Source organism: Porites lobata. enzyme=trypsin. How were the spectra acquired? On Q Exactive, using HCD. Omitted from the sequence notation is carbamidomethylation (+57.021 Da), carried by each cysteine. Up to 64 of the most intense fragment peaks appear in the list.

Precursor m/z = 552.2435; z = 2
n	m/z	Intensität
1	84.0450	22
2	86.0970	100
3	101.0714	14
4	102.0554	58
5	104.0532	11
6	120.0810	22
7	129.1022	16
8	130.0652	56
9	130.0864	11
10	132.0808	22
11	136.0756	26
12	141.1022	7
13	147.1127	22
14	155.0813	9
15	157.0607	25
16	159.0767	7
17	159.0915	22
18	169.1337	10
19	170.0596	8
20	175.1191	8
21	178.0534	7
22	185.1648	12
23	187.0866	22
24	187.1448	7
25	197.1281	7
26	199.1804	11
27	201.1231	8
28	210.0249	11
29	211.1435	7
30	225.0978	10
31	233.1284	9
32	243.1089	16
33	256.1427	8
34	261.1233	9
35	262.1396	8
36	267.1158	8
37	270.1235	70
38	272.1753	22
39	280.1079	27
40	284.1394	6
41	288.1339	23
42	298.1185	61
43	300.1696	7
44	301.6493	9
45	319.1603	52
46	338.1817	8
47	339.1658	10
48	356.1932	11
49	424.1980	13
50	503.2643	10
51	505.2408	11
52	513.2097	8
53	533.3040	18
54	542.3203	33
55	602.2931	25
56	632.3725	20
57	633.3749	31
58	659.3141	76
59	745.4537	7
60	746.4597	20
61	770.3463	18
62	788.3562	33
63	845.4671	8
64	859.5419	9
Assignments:
y1 +K: 147.1127
y2 +D: 262.1396
y3 +G: 319.1603
y4 +W: 505.2408
y5 +P: 602.2931
y5^2+: 301.6493
y6 +G: 659.3141
y7 +E: 788.3562
y1-18: 129.1022
y1-17: 130.0864
y7-18: 770.3463
b2-18: 298.1185
a1: 102.0554
a2: 288.1339
Imm-E-18: 84.0450
Imm-W: 159.0915
Leading candidate: EWEGPWGDK
Certainty: high, 99%
Modified residues: none | Formula: C51H66N12O16 | Monoisotopic mass: 1102.4720 Da | Matched intensity: 37% | Cleavages seen: 7 of 8 | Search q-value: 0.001 | Source protein: Uncharacterized protein (PLOB_00041362, A0ABN8PFT9) | Species: Porites lobata | Measured neutral mass: 1102.472 Da